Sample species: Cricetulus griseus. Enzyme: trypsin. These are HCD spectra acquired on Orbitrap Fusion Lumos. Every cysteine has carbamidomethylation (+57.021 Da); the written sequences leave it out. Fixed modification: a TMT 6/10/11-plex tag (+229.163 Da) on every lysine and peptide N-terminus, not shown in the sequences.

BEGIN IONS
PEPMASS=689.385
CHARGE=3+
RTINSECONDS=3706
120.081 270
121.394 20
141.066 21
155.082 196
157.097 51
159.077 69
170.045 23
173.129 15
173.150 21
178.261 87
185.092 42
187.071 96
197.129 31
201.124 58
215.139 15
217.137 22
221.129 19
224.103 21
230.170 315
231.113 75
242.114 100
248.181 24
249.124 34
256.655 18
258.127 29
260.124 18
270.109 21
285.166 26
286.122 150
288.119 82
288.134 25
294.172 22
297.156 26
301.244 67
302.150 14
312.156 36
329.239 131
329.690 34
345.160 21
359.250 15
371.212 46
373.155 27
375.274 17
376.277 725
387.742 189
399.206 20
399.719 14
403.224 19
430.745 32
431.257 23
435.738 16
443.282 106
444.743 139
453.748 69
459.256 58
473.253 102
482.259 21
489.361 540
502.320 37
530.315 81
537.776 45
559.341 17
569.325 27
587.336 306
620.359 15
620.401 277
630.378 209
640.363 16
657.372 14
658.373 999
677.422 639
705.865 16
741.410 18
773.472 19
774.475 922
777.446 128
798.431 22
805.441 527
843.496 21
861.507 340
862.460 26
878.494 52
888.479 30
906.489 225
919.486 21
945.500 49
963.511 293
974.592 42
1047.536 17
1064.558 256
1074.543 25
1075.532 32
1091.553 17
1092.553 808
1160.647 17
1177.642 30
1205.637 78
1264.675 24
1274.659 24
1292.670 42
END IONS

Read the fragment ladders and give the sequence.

The neutral mass of the precursor (m/z 689.385, 3+) is 2065.133 Da.

y series, read from the C-terminus, beginning at water plus a proton (19.018):
y1 376.277: +357.259 = K(+229.16)
y2 489.361: +113.084 = L/I
y3 620.401: +131.040 = M
y4 677.422: +57.021 = G
y5 774.475: +97.053 = P
y6 861.507: +87.032 = S
y7 974.592: +113.085 = L/I
y9 1160.647: +186.055 = a gap that may be A + D, or E + G (this step gives no order)
Remainder from the last y ion to MH+: 905.49 = a gap (residues unknown)

b-ion ladder, read starting at the N-terminus, from a single proton (1.007):
b1 329.239: +328.232 = V with the terminal +229.16
b2 443.282: +114.043 = N
b3 530.315: +87.033 = S
b4 587.336: +57.021 = G
b5 658.373: +71.037 = A
b6 805.441: +147.068 = F
b7 906.489: +101.048 = T
b8 963.511: +57.022 = G
b9 1092.553: +129.042 = E
b10 1205.637: +113.084 = L/I
b11 1292.670: +87.033 = S

Spectrum assigned to VNSGAFTGEISPGMIK (calc. 2065.128 Da). These steps cannot tell L from I.

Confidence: high, 99%
Assigned peaks:
- 658.373: b5
- 774.475: y5
- 1092.553: b9
- 376.277: y1
- 677.422: y4
- 489.361: y2
- 805.441: b6
- 861.507: y6
- 230.170: tag ion
- 587.336: b4
- 963.511: b8
- 620.401: y3
- 120.081: F immonium
- 1064.558: a9
- 906.489: b7
- 630.378: a5
- 155.082: int(PG)
- 387.742: y5^2+
- 286.122: int(PGM)
- 329.239: b1
- 777.446: a6
- 443.282: b2
- 242.114: int(SPG)
- 187.071: int(GE)
- 288.119: int(TGE)
- 530.315: b3
- 1205.637: b10
- 231.113: int(FT-18)
- 159.077: int(TG)
- 301.244: a1
- 201.124: int(IS)
- 878.494: a7
- 157.097: int(SP-28)
- 945.500: b8-18
- 185.092: int(SP)
- 974.592: y7
- 1292.670: b11
- 502.320: a3
- 249.124: int(FT)
- 1075.532: b9-17
- 1177.642: a10
- 888.479: b7-18
- 569.325: b4-18
- 373.155: int(SPGM)
- 1074.543: b9-18
- 1274.659: b11-18
- 1264.675: a11
- 431.257: y6^2+
- 843.496: y6-18
- 224.103: int(SPG-18)
- 141.066: int(TG-18)
- 270.109: int(TGE-18)
- 399.206: int(PGMI)
- 221.129: int(FT-28)
- 1160.647: y9
- 559.341: a4
- 640.363: b5-18
- 173.129: int(IS-28)
- 359.250: y1-17